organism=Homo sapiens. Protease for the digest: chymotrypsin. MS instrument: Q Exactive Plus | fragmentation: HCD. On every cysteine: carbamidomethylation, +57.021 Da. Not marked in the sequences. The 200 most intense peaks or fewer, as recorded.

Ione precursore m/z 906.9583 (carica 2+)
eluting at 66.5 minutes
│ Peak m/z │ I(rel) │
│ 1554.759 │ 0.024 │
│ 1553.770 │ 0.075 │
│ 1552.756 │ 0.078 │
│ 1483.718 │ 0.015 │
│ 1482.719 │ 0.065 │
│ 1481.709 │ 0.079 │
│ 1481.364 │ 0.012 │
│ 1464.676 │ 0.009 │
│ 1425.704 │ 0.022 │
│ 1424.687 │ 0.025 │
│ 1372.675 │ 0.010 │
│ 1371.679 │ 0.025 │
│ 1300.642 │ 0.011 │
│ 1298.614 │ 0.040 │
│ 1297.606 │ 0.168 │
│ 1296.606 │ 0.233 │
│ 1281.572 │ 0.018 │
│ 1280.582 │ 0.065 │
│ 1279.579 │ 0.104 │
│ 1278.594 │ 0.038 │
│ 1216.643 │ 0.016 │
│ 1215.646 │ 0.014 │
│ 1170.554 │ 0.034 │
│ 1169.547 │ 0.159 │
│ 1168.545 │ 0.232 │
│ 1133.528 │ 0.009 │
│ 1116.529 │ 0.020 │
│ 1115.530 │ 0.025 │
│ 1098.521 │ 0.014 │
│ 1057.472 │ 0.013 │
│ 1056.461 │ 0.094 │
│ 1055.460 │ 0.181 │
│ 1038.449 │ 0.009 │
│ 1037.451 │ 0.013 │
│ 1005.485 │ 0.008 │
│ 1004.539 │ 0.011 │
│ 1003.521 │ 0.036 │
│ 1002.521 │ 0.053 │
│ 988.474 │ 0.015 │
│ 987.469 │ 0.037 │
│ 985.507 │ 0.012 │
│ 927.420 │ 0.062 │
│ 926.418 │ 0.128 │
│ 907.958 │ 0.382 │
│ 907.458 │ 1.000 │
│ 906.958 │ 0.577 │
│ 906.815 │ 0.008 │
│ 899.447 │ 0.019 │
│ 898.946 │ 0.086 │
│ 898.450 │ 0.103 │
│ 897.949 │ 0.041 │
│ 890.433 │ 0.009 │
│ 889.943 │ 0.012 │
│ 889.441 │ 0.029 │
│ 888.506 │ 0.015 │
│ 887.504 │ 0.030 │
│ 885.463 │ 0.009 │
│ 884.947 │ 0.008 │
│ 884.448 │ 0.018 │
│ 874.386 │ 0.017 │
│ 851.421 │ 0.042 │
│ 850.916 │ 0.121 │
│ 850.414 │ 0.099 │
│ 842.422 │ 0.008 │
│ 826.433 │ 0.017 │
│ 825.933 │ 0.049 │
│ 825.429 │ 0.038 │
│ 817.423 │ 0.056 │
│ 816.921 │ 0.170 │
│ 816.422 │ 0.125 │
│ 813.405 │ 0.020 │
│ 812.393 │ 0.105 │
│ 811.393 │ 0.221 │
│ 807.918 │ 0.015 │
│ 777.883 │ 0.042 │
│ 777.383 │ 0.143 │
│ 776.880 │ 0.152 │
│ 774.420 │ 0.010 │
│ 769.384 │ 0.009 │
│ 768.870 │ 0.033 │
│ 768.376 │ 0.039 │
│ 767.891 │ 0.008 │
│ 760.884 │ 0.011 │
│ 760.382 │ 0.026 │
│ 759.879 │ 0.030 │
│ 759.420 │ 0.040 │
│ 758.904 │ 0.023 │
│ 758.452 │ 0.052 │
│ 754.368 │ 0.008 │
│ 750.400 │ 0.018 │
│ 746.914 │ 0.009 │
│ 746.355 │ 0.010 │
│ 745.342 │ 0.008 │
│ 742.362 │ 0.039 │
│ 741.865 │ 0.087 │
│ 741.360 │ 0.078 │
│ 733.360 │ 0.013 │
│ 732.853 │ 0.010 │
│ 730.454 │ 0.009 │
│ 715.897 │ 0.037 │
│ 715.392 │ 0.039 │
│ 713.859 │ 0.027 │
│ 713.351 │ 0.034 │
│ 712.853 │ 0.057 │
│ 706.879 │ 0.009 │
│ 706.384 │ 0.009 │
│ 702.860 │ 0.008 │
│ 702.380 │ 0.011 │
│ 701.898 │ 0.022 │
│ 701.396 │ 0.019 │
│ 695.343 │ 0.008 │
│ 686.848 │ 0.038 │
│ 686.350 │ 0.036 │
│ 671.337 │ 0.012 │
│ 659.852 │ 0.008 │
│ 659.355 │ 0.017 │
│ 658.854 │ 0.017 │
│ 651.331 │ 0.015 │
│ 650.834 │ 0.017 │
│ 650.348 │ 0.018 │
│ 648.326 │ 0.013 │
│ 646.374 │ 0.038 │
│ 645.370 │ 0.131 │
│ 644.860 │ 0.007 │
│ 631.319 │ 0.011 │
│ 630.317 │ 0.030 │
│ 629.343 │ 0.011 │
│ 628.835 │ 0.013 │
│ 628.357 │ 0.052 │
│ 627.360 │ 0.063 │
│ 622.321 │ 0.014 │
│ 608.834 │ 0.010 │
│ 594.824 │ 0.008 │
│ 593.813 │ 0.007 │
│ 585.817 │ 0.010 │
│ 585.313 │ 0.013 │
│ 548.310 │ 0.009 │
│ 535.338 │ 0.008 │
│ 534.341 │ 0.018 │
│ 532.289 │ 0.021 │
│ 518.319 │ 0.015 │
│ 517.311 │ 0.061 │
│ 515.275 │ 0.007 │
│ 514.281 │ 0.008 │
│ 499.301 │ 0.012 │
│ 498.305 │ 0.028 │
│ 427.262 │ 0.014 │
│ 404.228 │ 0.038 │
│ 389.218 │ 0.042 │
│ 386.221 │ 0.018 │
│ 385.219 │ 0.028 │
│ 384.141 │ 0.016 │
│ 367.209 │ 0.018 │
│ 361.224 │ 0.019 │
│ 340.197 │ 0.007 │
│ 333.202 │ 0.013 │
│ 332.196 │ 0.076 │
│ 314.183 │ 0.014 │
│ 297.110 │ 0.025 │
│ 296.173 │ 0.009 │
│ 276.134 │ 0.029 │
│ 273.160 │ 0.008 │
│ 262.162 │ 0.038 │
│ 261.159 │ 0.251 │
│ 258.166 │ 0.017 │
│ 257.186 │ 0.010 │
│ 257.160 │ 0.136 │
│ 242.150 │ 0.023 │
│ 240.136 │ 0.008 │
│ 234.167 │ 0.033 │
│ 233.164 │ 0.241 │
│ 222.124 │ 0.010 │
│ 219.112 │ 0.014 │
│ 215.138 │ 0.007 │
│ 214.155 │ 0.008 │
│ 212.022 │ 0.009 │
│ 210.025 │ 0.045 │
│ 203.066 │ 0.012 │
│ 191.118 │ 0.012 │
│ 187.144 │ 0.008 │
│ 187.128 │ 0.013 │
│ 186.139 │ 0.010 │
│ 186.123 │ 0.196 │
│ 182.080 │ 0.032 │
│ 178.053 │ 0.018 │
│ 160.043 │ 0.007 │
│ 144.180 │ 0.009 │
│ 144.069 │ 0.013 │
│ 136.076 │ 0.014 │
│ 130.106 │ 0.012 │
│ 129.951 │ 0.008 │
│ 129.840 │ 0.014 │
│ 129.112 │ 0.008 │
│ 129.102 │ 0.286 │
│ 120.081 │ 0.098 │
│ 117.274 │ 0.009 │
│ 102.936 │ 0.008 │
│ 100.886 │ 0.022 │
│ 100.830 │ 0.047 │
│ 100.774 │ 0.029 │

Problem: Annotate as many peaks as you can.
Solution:
- p²⁺+i, 907.458
- p²⁺, 906.958
- p²⁺+2i, 907.958
- b2, 261.159
- a2, 233.164
- y11, 1296.606
- y10, 1168.545
- y7, 811.393
- internal-GK, 186.123
- y9, 1055.460
- b15²⁺+i, 816.921
- y11+i, 1297.606
- y10+i, 1169.547
- y14²⁺, 776.880
- y14²⁺+i, 777.383
- internal-KQ, 257.160
- b6, 645.370
- y8, 926.418
- b15²⁺, 816.422
- y15²⁺+i, 850.916
- y7+i, 812.393
- y11-NH3, 1279.579
- p-NH3²⁺, 898.450
- y15²⁺, 850.414
- imm F, 120.081
- y9+i, 1056.461
- y13²⁺+i, 741.865
- p-NH3²⁺+i, 898.946
- y13, 1481.709
- y14, 1552.756
- y13²⁺, 741.360
- b3, 332.196
- y14+i, 1553.770
- y13+i, 1482.719
- y11-NH3+i, 1280.582
- b6-H2O, 627.360
- y8+i, 927.420
- b5, 517.311
- y12²⁺, 712.853
- b15²⁺+2i, 817.423
- b9, 1002.521
- b7, 758.452
- b4, 389.218
- y15²⁺+2i, 851.421
- y14²⁺+2i, 777.883
- p-H2O²⁺, 897.949
- y11+2i, 1298.614
- y13²⁺+2i, 742.362
- y14-NH3²⁺, 768.376
- b13²⁺, 715.392
- b2+i, 262.162
- y11-H2O, 1278.594
- internal-FAGK, 404.228
- b6+i, 646.374
- b13²⁺+i, 715.897
- b9+i, 1003.521
- y10+2i, 1170.554
- y12²⁺+i, 713.351
- a2+i, 234.167
- y1, 182.080
- b8, 887.504
- internal-FAG, 276.134
- internal-AGKQ, 385.219
- y12²⁺+2i, 713.859
- y2, 297.110
- y12, 1424.687
- b14²⁺, 758.904
- internal-QL, 242.150
- p-NH3²⁺+2i, 899.447
- a4, 361.224
- b14-NH3²⁺, 750.400
- b12²⁺+i, 659.355
- b12²⁺, 658.854
- internal-KQ+i, 258.166
- y3, 384.141
- b11+i, 1216.643
- b8+i, 888.506
- y13+2i, 1483.718
- b5+i, 518.319
- internal-GKQL, 427.262
- b3-H2O, 314.183
- b11, 1215.646
- imm Y, 136.076
- internal-FA, 219.112
- y9-H2O, 1037.451
- b3+i, 333.202
- internal-GK+i, 187.128
- y9+2i, 1057.472
- y13-NH3²⁺+i, 733.360
- internal-SD, 203.066
- b5-H2O, 499.301
- internal-FA-CO, 191.118
- y13-NH3²⁺, 732.853
- b13-H2O²⁺, 706.384
- y9-H2O+i, 1038.449
- a7, 730.454
- y6, 754.368
- b12²⁺+2i, 659.852
- internal-TL-CO, 187.144
- internal-QL-CO, 214.155
- imm R, 129.112
- internal-TL, 215.138

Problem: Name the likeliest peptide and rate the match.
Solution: IFAGKQLEDGRTLSDY
Est. probability: 99%